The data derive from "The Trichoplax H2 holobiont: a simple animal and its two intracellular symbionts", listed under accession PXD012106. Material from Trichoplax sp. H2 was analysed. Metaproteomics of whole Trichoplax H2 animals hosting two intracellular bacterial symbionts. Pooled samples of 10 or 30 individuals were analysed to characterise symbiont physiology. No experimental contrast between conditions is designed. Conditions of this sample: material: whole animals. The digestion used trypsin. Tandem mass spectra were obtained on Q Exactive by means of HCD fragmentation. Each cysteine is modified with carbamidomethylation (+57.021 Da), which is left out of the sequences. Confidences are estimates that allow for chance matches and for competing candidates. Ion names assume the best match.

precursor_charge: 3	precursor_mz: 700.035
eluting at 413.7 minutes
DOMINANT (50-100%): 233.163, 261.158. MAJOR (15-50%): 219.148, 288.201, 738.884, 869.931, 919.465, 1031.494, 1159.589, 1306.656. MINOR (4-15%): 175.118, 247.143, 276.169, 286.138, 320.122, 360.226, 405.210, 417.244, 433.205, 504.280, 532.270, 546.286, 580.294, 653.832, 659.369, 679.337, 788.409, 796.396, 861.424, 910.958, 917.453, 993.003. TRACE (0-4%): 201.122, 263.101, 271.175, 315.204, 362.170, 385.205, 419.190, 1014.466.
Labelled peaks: y1 175.118, internal FV-CO 219.148, a2 233.163, internal FV 247.143, b2 261.158, internal FD 263.101, y2-NH3 271.175, internal FK 276.169, internal DGL 286.138, y2 288.201, internal FDG 320.122, b3 360.226, internal VFD 362.170, y3 417.244, internal VFDG 419.190, internal FDGL 433.205, y4 546.286, y9^2 580.294, y10^2 653.832, y5 659.369, b6 679.337, y12^2 738.884, y6 788.409, y13^2 796.396, y14-NH3^2 861.424, y14^2 869.931, y15-NH3^2 910.958, y7 917.453, y15^2 919.465, y16^2 993.003, y8-NH3 1014.466, y8 1031.494, y9 1159.589, y10 1306.656
Sequence: IFVFDGLFKNEELEELR [very strong, 99%]
Modifications: none
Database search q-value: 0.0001
Source protein: Prolyl 4-hydroxylase alpha subunit domain-containing protein (TRIADDRAFT_64015, B3RZJ9)
Position in protein: 305-321
Residues the ladder does not order: none